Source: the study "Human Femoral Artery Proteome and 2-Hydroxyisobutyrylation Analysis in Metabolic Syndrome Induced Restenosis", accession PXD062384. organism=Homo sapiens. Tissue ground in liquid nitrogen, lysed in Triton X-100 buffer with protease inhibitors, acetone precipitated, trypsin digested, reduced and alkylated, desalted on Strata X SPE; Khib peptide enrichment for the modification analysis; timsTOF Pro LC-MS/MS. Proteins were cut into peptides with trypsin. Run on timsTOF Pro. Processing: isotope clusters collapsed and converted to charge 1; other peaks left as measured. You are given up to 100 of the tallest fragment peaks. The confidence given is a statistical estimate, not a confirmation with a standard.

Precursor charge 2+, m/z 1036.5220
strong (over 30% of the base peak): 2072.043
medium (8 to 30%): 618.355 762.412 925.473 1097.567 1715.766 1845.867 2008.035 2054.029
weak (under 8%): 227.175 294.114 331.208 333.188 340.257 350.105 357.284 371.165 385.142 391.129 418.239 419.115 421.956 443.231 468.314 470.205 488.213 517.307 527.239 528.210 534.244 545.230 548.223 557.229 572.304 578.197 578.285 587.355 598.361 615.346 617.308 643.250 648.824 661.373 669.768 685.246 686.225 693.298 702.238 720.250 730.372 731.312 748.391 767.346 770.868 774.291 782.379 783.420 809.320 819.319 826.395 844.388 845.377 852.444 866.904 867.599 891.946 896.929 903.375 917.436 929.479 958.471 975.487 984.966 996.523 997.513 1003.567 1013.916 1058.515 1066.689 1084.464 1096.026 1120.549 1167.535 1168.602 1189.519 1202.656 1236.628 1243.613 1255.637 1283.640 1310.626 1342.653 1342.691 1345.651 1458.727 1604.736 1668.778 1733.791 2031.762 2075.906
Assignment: LLLQM[Oxidation]DSSATAYGSTVSK[Formyl]R - probable
Molecular formula: C87H146N24O32S | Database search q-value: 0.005 | Protein: Apolipoprotein B-100 (APOB, P04114) | Species: Homo sapiens | Measured neutral mass: 2071.029 Da | Residues whose order the peaks leave open: G13-S14, K18-R19
Peak labels:
227.175 → b2
331.208 → y2
340.257 → b3
391.129 → int(QM[Oxidation]D)
418.239 → y3
468.314 → b4
517.307 → y4
587.355 → a5
615.346 → b5
618.355 → y5
730.372 → b6
762.412 → y7
866.904 → y16^2
925.473 → y8
958.471 → b9-17
975.487 → b9
996.523 → y9
1058.515 → b10-18
1097.567 → y10
1168.602 → y11
1255.637 → y12
1310.626 → b12
1342.653 → y13
1604.736 → y15
1668.778 → y16-64
1715.766 → y16-17
1845.867 → y17